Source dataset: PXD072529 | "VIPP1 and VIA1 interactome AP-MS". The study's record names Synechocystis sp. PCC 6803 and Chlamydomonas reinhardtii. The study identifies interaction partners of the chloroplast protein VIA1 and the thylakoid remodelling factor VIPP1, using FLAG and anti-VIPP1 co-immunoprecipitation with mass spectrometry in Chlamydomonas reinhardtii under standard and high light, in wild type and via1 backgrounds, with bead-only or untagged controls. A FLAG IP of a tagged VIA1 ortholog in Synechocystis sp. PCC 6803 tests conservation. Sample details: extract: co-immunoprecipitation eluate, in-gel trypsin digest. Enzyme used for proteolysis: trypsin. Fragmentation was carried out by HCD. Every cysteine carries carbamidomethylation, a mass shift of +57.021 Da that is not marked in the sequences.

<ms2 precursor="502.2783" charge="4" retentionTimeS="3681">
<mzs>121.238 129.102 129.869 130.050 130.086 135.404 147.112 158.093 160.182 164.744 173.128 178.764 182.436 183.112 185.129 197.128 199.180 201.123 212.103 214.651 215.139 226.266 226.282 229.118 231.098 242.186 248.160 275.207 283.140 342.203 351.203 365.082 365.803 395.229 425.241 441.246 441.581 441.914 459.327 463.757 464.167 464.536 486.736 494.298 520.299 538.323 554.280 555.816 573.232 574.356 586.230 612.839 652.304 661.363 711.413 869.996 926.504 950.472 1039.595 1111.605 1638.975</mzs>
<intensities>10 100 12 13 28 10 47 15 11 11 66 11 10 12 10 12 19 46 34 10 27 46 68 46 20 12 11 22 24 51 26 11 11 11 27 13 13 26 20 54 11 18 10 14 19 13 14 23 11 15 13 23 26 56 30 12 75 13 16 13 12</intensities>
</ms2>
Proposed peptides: {"IDLITEPNAISQHDAIKK": "99%"}
Molecular formula: C88H148N24O29; Monoisotopic mass: 2005.0844 Da; Matched intensity: 59%; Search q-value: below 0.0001; Protein match: Elongation factor Tu, chloroplastic (CHLRE_02g098450v5, A8I232); Protein's organism: Chlamydomonas reinhardtii
Peaks accounted for: y1-H2O at 129.102; y1-NH3 at 130.086; y1 at 147.112; int(AI) at 185.129; int(IT-H2O) at 197.128; a2 at 201.123; int(PN) at 212.103; int(IT) at 215.139; b2 at 229.118; int(TE) at 231.098; int(IK) at 242.186; y2 at 275.207; int(PNA) at 283.140; b3 at 342.203; y12+++ at 441.246; y12+++ iso1 at 441.581; y4 at 459.327; y8++ at 463.757; y9++ at 520.299; b5-H2O at 538.323; y10++ at 555.816; y5 at 574.356; y11++ at 612.839; y12++ at 661.363; y6 at 711.413; y8 at 926.504; b9-NH3 at 950.472; y9 at 1039.595